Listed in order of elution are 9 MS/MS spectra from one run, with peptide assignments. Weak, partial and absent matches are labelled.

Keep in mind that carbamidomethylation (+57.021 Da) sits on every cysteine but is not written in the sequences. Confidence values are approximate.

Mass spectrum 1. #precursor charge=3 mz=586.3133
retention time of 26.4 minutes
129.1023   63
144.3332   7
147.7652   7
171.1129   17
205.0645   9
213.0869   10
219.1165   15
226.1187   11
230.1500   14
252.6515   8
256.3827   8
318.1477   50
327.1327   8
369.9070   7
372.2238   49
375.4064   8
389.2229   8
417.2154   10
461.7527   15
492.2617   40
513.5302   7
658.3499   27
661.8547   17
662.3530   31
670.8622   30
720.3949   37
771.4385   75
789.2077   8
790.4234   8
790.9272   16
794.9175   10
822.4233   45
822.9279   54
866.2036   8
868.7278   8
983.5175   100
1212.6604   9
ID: LGM[+15.9949]VQTKPN[+0.9840]LSQAPQK
Match probability: 98%
Mods: oxidation on M3 and deamidation on N9 | Elemental formula: C75H129N21O25S | Theoretical neutral mass: 1755.9189 Da | Observed mass: 1755.918 Da
Marked peaks: 129.1023 is y1-H2O; 171.1129 is b2; 205.0645 is int(GM[+15.9949]); 213.0869 is int(PN[+0.9840]); 226.1187 is int(PQ); 230.1500 is int(TK); 318.1477 is b3; 372.2238 is y3; 389.2229 is a4; 417.2154 is b4; 492.2617 is y9++; 658.3499 is y6; 661.8547 is y12-H2O++; 662.3530 is y12-NH3++; 670.8622 is y12++; 720.3949 is y13++; 771.4385 is y7; 790.4234 is y15-CH4SO++; 822.4233 is y15++; 822.9279 is y15++ 13C; 983.5175 is y9; 1212.6604 is y11

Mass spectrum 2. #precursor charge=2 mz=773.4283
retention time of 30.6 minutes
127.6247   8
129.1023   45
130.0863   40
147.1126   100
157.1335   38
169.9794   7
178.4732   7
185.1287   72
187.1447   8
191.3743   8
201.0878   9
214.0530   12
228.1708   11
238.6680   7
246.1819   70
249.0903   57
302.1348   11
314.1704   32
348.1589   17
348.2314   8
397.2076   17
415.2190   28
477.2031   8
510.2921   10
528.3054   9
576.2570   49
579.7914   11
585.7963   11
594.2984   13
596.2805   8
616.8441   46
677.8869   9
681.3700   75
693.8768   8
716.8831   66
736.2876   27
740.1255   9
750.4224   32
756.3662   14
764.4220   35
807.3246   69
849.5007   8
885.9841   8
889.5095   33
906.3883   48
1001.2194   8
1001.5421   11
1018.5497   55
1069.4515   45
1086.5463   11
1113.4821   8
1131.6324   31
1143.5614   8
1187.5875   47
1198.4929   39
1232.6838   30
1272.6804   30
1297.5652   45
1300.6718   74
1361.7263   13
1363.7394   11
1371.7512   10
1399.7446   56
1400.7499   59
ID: IAETLT[+27.9949]GSRETIVK
Match probability: 90%
Mods: formylation on T6 | Elemental formula: C66H116N18O24 | Theoretical neutral mass: 1544.8410 Da | Observed mass: 1544.842 Da
Marked peaks: 129.1023 is y1-H2O; 130.0863 is y1-NH3; 147.1126 is y1; 157.1335 is a2; 185.1287 is b2; 201.0878 is int(AE); 228.1708 is y2-H2O; 246.1819 is y2; 302.1348 is int(AET); 314.1704 is b3; 397.2076 is b4-H2O; 415.2190 is b4; 510.2921 is b5-H2O; 528.3054 is b5; 594.2984 is b11++; 616.8441 is y11++; 681.3700 is y12++; 716.8831 is y13++; 764.4220 is prec-H2O++; 889.5095 is y8; 1018.5497 is y9; 1086.5463 is b10; 1131.6324 is y10; 1187.5875 is b11; 1232.6838 is y11; 1272.6804 is a12; 1300.6718 is b12; 1361.7263 is y12; 1371.7512 is a13; 1399.7446 is b13; 1400.7499 is b13 13C

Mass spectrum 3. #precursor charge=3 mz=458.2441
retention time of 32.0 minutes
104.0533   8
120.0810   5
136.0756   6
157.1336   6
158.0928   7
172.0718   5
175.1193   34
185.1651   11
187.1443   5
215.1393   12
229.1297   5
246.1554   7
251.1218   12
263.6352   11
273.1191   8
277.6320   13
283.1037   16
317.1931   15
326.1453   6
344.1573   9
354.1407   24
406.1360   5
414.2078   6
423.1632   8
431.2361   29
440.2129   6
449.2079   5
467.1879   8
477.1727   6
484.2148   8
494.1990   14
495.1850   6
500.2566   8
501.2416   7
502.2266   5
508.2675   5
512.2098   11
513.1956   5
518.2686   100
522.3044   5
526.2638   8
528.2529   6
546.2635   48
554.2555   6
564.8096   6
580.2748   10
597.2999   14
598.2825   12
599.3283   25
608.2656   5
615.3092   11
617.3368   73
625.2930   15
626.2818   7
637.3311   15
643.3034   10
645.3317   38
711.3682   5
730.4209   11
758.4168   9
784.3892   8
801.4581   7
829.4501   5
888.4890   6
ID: ITGNAS[+27.9949]AIVSNAAR
Match probability: 30%
Lower-ranked matches: [+27.9949]-ITGNASAIVSNAAR (20%); IT[+27.9949]GNASAIVSNAAR (15%)
Observed mass: 1371.710 Da
Marked peaks (best match): 158.0928 is y1-NH3; 172.0718 is int(GN); 175.1193 is y1; 187.1443 is a2; 215.1393 is b2; 229.1297 is y2-NH3; 246.1554 is y2; 251.1218 is y5-NH3++; 273.1191 is int(TGN); 317.1931 is y3; 344.1573 is int(TGNA); 414.2078 is y4-NH3; 431.2361 is y4; 440.2129 is b5-NH3; 500.2566 is y5-H2O; 501.2416 is y5-NH3; 518.2686 is y5; 554.2555 is b6-H2O; 599.3283 is y6-H2O; 615.3092 is a7; 617.3368 is y6; 625.2930 is b7-H2O; 626.2818 is b7-NH3; 643.3034 is b7; 730.4209 is y7; 801.4581 is y8

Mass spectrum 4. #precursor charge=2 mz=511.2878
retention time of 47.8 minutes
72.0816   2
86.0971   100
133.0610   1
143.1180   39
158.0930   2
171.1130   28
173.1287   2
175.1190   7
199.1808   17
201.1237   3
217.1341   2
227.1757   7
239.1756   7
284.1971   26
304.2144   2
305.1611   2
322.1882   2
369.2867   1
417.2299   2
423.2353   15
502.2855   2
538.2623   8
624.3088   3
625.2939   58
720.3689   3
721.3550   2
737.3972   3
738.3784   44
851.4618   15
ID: GLLLSN[+0.9840]TFR
Match probability: 99%
Mods: deamidation on N6 | Elemental formula: C46H76N12O14 | Theoretical neutral mass: 1020.5604 Da | Observed mass: 1020.561 Da
Marked peaks: 86.0971 is imm L/I; 143.1180 is a2; 158.0930 is y1-NH3; 171.1130 is b2; 173.1287 is int(LS-CO); 175.1190 is y1; 199.1808 is int(LL-CO); 201.1237 is int(LS); 227.1757 is int(LL); 284.1971 is b3; 305.1611 is y2-NH3; 322.1882 is y2; 417.2299 is y7-H2O++; 423.2353 is y3; 502.2855 is prec-H2O++; 538.2623 is y4; 625.2939 is y5; 720.3689 is y6-H2O; 721.3550 is y6-NH3; 738.3784 is y6; 851.4618 is y7

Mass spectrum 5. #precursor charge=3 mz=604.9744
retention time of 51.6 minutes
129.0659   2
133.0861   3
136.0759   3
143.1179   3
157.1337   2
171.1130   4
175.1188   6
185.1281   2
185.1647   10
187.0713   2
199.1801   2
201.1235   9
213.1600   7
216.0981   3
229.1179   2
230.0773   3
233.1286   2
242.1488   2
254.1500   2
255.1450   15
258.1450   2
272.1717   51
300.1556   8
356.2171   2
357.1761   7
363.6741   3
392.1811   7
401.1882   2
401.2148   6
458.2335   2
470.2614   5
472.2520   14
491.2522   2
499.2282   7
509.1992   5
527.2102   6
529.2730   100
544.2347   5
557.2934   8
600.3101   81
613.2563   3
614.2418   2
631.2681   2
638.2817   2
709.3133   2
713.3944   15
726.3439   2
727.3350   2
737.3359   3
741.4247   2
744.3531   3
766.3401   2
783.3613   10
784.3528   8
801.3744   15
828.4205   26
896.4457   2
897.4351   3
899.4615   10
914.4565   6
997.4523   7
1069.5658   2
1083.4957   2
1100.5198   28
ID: TNN[+0.9840]NVSLGLADLAGAEPR
Match probability: 70%
Lower-ranked matches: TNNN[+0.9840]VSLGLADLAGAEPR (20%); TN[+0.9840]NNVSLGLADLAGAEPR (5%)
Observed mass: 1811.901 Da
Marked peaks (best match): 129.0659 is int(AG); 143.1179 is int(LG-CO); 157.1337 is int(LA-CO); 171.1130 is int(LG); 175.1188 is y1; 185.1281 is int(LA); 187.0713 is int(AD); 201.1235 is int(SL); 216.0981 is b2; 229.1179 is int(DL); 230.0773 is int(NN[+0.9840]); 242.1488 is int(GLA); 255.1450 is y2-NH3; 258.1450 is int(SLG); 272.1717 is y2; 300.1556 is int(LAD); 357.1761 is int(GLAD); 401.2148 is y3; 472.2520 is y4; 527.2102 is b5-NH3; 529.2730 is y5; 544.2347 is b5; 600.3101 is y6; 613.2563 is b6-H2O; 614.2418 is b6-NH3; 631.2681 is b6; 713.3944 is y7; 726.3439 is b7-H2O; 744.3531 is b7; 783.3613 is b8-H2O; 784.3528 is b8-NH3; 801.3744 is b8; 828.4205 is y8; 896.4457 is b9-H2O; 897.4351 is b9-NH3; 899.4615 is y9; 914.4565 is b9; 1069.5658 is y11; 1083.4957 is b11-NH3; 1100.5198 is b11

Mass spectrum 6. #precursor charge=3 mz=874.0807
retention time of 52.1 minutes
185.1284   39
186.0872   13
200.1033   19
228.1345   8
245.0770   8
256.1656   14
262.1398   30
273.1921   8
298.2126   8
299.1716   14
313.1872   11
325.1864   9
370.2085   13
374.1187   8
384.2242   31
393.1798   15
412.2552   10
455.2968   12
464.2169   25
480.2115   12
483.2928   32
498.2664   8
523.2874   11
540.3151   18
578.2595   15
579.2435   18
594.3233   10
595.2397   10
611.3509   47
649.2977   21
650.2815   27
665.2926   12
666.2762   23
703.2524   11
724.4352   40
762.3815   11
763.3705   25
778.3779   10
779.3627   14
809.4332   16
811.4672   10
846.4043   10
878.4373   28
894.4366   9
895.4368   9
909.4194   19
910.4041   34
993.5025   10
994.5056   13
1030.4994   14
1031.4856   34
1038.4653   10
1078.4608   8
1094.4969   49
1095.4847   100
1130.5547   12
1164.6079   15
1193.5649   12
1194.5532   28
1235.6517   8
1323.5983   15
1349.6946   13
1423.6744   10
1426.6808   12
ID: AIAQVGAISAGNDEEVGQM[+15.9949]IAN[+0.9840]AMDK
Match probability: 70%
Lower-ranked matches: AIAQVGAISAGNDEEVGQ[+0.9840]M[+15.9949]IANAMDK (15%); AIAQVGAISAGNDEEVGQMIAN[+0.9840]AM[+15.9949]DK (5%)
Observed mass: 2619.220 Da
Marked peaks (best match): 185.1284 is b2; 186.0872 is int(GQ); 200.1033 is int(AQ); 228.1345 is int(QV); 245.0770 is int(DE); 256.1656 is b3; 262.1398 is y2; 299.1716 is int(AQV); 313.1872 is int(IAQ); 374.1187 is int(DEE); 384.2242 is b4; 393.1798 is y3; 412.2552 is int(IAQV); 455.2968 is a5; 464.2169 is y4; 483.2928 is b5; 523.2874 is b6-NH3; 540.3151 is b6; 579.2435 is y5; 594.3233 is b7-NH3; 611.3509 is b7; 650.2815 is y6; 724.4352 is b8; 763.3705 is y7; 811.4672 is b9; 846.4043 is y8-CH4SO; 910.4041 is y8; 1031.4856 is y10-CH4SO; 1038.4653 is y9; 1078.4608 is y10-NH3; 1095.4847 is y10; 1130.5547 is y11-CH4SO; 1194.5532 is y11; 1323.5983 is y12; 1426.6808 is b15

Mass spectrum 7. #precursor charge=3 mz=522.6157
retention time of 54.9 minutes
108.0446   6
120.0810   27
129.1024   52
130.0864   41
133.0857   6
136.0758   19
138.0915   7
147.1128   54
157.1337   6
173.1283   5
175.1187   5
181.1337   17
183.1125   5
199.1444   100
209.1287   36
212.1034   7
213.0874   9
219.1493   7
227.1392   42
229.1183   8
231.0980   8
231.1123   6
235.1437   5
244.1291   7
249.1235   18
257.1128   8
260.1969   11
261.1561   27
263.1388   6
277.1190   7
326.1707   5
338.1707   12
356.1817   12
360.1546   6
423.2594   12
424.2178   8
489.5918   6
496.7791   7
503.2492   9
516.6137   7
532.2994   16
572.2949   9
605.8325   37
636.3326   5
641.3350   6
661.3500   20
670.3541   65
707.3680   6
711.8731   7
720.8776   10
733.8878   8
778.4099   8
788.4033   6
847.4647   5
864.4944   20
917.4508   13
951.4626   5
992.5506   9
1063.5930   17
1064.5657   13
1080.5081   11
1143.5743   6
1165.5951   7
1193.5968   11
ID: [+26.0157]-VTEFAQGLRDYLK
Match probability: 80%
Observed mass: 1564.825 Da
Marked peaks: 120.0810 is imm F; 129.1024 is y1-H2O; 130.0864 is y1-NH3; 136.0758 is imm Y; 147.1128 is y1; 199.1444 is a2; 209.1287 is b2-H2O; 213.0874 is int(TE-H2O); 227.1392 is b2; 231.0980 is int(TE); 249.1235 is int(EF-CO); 260.1969 is y2; 277.1190 is int(EF); 338.1707 is b3-H2O; 356.1817 is b3; 423.2594 is y3; 496.7791 is y8++; 503.2492 is b4; 516.6137 is prec-H2O+++; 532.2994 is y9++; 572.2949 is b10++; 605.8325 is y10++; 661.3500 is y11-H2O++; 670.3541 is y11++; 711.8731 is y12-H2O++; 720.8776 is y12++; 847.4647 is y7-NH3; 864.4944 is y7; 992.5506 is y8; 1063.5930 is y9; 1143.5743 is b10

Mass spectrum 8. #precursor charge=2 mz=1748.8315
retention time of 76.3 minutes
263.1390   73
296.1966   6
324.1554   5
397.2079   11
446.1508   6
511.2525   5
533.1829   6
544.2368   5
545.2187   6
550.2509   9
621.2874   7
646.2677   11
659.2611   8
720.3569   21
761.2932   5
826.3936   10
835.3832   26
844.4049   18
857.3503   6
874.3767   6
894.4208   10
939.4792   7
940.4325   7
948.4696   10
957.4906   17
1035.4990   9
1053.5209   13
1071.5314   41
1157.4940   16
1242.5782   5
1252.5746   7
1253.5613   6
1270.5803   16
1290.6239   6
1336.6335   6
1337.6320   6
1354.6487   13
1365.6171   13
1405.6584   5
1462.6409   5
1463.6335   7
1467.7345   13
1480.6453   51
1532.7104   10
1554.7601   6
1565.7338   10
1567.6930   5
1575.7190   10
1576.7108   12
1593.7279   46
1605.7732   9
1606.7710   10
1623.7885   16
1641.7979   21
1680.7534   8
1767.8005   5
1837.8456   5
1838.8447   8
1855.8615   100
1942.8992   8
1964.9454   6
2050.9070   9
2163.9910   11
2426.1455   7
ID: ISLVDSGN[+0.9840]GINPGELSSPPEPEAVDLSNTDDIPF
Match probability: 80%
Observed mass: 3495.648 Da
Marked peaks: 263.1390 is y2; 296.1966 is b3-H2O; 324.1554 is int(PPE); 397.2079 is int(PGEL); 446.1508 is int(NTDD); 550.2509 is int(PPEPE); 621.2874 is int(PPEPEA); 826.3936 is b9-H2O; 844.4049 is b9; 939.4792 is b10-H2O; 957.4906 is b10; 1053.5209 is b11-H2O; 1071.5314 is b11; 1336.6335 is b14-H2O; 1337.6320 is b14-NH3; 1354.6487 is b14; 1467.7345 is b15; 1532.7104 is y14; 1554.7601 is b16; 1623.7885 is b17-H2O; 1641.7979 is b17; 1837.8456 is y17-H2O; 1838.8447 is y17-NH3; 1855.8615 is y17; 1942.8992 is y18; 1964.9454 is b20; 2426.1455 is y23

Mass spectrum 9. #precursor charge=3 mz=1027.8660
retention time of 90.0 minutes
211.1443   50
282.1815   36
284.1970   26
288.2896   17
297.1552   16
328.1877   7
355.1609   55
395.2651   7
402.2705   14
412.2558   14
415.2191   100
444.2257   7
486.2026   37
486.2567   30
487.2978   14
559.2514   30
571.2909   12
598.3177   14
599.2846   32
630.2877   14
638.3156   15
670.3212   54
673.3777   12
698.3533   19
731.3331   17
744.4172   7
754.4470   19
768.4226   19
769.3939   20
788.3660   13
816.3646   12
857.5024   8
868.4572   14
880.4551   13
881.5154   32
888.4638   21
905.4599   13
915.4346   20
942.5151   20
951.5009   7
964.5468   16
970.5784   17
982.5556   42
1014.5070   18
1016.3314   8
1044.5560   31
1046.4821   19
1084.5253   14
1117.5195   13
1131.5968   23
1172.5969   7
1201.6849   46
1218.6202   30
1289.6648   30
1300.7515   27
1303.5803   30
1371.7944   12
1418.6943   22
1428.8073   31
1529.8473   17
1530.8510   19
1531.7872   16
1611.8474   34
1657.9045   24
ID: QAAVDLGLLTPAQFDAWVVPEQMIAPIAD at M+2
Match probability: 90%
Mods: none | Elemental formula: C141H219N33O42S | Theoretical neutral mass: 3078.5736 Da | Observed mass: 3080.576 Da (M+2 peak)
Marked peaks: 282.1815 is int(IAP); 284.1970 is int(LGL); 297.1552 is int(PAQ); 328.1877 is int(VDL); 355.1609 is int(PEQ); 395.2651 is int(IAPI); 415.2191 is y4; 444.2257 is int(PAQF); 486.2026 is int(PEQM); 486.2567 is y5; 559.2514 is int(PAQFD); 598.3177 is b6; 599.2846 is int(PEQMI); 630.2877 is int(PAQFDA); 638.3156 is b7-NH3; 670.3212 is int(PEQMIA); 768.4226 is b8; 881.5154 is b9; 964.5468 is b10-H2O; 982.5556 is b10; 1084.5253 is y10; 1611.8474 is b16

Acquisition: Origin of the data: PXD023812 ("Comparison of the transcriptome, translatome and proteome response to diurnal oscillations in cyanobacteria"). Sample from Synechocystis sp. PCC 6803 substr. GT-I. Recorded for this sample: strain: PCC 6803 substrain GT-I; material: cells; medium: BG-11; setting: turbidostat photobioreactor, artificial day-night light regime, 7% CO2. The protease here was trypsin. Acquisition: HCD on Q Exactive HF.